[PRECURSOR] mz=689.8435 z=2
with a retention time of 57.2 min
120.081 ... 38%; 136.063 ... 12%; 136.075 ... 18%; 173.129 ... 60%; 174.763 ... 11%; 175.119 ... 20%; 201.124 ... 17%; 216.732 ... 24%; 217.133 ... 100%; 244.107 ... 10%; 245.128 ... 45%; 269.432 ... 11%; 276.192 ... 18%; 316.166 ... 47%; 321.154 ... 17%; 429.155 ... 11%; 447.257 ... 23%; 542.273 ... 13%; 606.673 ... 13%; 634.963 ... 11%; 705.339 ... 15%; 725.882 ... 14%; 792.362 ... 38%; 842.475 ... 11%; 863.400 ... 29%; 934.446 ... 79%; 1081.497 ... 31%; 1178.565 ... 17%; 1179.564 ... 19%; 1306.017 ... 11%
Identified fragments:
y1+	175.119
y4+	542.273
y5+	705.339
y6+	792.362
y7+	863.400
y8+	934.446
y9+	1081.497
y10+	1178.565
b2+	201.124
y2-NH3+	321.154
a2+	173.129
internal PF-CO	217.133
internal PF	245.128
internal PFA	316.166
immonium F	120.081
immonium Y	136.075
y10+ M+1	1179.564
Proposed peptide: TVPFAASYGFYR
P(correct): 0.99
Molecular formula: C67H91N15O17; Calculated mass: 1377.6717 Da; Precursor mass error: +0.5 ppm; Bond coverage: 8 of 11; Precursor neutral mass: 1377.672 Da; Specificity: one end was not made by the enzyme; Residues the ladder does not order: T1-V2, G9-Y11

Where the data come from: Protease used: trypsin. The instrument in this experiment was Q Exactive HF.